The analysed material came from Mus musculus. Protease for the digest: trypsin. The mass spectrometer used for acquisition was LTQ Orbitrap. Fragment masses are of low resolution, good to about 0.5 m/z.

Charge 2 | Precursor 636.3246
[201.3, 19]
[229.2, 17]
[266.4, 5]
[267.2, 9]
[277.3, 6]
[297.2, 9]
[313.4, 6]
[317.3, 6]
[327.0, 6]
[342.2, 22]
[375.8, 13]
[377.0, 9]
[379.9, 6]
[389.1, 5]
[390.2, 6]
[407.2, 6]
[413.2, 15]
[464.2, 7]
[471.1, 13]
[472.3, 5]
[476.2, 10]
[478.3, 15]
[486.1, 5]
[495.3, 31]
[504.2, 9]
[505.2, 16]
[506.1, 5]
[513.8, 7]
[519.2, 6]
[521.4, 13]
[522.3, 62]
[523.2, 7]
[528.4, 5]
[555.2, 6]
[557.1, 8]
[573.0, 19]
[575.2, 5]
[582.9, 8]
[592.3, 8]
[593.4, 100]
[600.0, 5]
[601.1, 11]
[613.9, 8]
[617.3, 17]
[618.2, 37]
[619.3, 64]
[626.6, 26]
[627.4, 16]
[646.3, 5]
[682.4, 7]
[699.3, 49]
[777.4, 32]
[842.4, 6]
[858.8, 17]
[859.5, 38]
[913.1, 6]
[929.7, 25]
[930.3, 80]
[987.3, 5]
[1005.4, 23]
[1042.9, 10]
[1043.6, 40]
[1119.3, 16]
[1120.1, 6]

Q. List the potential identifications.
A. DIIAC[+57.0215]GFDINK[+6.0201] (high)

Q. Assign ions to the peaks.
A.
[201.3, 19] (a2)
[229.2, 17] (b2)
[266.4, 5] (n/a)
[267.2, 9] (y2)
[277.3, 6] (n/a)
[297.2, 9] (n/a)
[313.4, 6] (n/a)
[317.3, 6] (n/a)
[327.0, 6] (n/a)
[342.2, 22] (b3)
[375.8, 13] (n/a)
[377.0, 9] (n/a)
[379.9, 6] (n/a)
[389.1, 5] (n/a)
[390.2, 6] (n/a)
[407.2, 6] (n/a)
[413.2, 15] (b4)
[464.2, 7] (n/a)
[471.1, 13] (n/a)
[472.3, 5] (n/a)
[476.2, 10] (n/a)
[478.3, 15] (y4-NH3)
[486.1, 5] (n/a)
[495.3, 31] (y4)
[504.2, 9] (n/a)
[505.2, 16] (n/a)
[506.1, 5] (n/a)
[513.8, 7] (n/a)
[519.2, 6] (n/a)
[521.4, 13] (n/a)
[522.3, 62] (y9^2+)
[523.2, 7] (n/a)
[528.4, 5] (n/a)
[555.2, 6] (b5-H2O)
[557.1, 8] (n/a)
[573.0, 19] (b5)
[575.2, 5] (n/a)
[582.9, 8] (n/a)
[592.3, 8] (n/a)
[593.4, 100] (n/a)
[600.0, 5] (n/a)
[601.1, 11] (n/a)
[613.9, 8] (n/a)
[617.3, 17] (n/a)
[618.2, 37] (n/a)
[619.3, 64] (n/a)
[626.6, 26] (n/a)
[627.4, 16] (n/a)
[646.3, 5] (n/a)
[682.4, 7] (y6-NH3)
[699.3, 49] (y6)
[777.4, 32] (b7)
[842.4, 6] (y7-NH3)
[858.8, 17] (n/a)
[859.5, 38] (y7)
[913.1, 6] (n/a)
[929.7, 25] (n/a)
[930.3, 80] (y8)
[987.3, 5] (n/a)
[1005.4, 23] (b9)
[1042.9, 10] (n/a)
[1043.6, 40] (y9)
[1119.3, 16] (b10)
[1120.1, 6] (n/a)

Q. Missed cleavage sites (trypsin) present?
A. None were missed.

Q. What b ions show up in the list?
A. b2, b3, b4, b5, b7, b9 and b10.

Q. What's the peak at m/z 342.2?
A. That's b3 at m/z 342.2, in other words the first 3 residues (DII), charge 1+.

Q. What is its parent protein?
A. Tryptophan--tRNA ligase, cytoplasmic (Wars1, P32921), residues 225 to 235.